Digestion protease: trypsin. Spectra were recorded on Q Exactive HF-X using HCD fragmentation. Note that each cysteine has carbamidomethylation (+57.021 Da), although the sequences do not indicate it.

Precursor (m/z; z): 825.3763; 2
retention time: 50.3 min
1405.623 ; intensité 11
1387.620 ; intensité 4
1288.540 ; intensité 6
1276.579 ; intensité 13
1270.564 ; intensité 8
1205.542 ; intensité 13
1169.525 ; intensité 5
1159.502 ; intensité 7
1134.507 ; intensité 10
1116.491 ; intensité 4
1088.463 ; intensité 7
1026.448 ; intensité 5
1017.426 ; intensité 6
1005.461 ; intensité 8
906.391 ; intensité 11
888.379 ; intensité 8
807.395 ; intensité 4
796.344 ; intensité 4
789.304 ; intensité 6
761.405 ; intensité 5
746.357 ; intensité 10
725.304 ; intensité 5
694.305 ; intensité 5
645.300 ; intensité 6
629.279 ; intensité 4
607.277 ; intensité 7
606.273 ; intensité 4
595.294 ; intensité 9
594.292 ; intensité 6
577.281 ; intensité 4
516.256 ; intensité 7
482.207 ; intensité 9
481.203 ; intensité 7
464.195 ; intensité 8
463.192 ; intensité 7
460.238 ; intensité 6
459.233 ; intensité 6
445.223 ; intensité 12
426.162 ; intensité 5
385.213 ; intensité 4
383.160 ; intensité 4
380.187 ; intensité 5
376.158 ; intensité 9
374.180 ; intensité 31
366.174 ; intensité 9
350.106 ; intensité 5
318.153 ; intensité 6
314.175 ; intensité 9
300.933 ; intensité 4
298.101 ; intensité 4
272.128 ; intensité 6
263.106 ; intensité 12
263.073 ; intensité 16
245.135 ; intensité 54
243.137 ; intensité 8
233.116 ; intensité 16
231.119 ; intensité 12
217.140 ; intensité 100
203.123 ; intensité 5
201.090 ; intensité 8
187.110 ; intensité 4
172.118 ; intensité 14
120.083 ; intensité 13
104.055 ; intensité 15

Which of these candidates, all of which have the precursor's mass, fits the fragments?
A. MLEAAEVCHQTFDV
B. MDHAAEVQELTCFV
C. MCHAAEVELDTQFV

Answer: A

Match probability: 90%
Interpreted peaks: M immonium at 104.055 | F immonium at 120.083 | internal EA at 201.090 | a2 at 217.140 | y2 at 233.116 | internal LE at 243.137 | b2 at 245.135 | internal FD at 263.106 | internal EAA at 272.128 | internal CH at 298.101 | internal LEA at 314.175 | b3 at 374.180 | y3 at 380.187 | internal LEAA at 385.213 | internal CHQ at 426.162 | b5 at 516.256 | b6 at 645.300 | y12-18(2+) at 694.305 | y6 at 746.357 | y7-18 at 888.379 | y7 at 906.391 | y8 at 1005.461 | y9-18 at 1116.491 | y9 at 1134.507 | b10 at 1169.525 | y10 at 1205.542 | b11 at 1270.564 | y11 at 1276.579 | y12-18 at 1387.620 | y12 at 1405.623